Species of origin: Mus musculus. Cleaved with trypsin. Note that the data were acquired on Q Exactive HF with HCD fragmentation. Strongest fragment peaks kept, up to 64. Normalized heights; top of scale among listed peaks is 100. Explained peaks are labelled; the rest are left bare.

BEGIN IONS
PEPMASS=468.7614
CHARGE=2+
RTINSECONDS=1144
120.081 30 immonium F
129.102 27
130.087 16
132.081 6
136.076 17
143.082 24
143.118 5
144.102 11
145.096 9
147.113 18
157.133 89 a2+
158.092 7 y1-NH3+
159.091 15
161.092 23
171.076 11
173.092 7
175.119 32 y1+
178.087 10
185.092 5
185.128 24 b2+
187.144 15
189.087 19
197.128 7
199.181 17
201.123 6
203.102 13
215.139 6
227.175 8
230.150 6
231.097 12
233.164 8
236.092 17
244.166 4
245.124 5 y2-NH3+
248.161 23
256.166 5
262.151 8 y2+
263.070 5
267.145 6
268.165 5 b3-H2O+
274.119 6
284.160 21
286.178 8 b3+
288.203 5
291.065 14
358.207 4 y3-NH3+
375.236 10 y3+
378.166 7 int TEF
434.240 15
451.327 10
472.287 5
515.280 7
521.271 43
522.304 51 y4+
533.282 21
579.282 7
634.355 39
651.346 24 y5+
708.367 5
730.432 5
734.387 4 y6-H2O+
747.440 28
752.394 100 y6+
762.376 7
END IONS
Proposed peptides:
1. AITEFLSR [99%]
Bond coverage: 6 of 7
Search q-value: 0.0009
Measured neutral mass: 935.508 Da
Order not shown by the fragments: A1-I2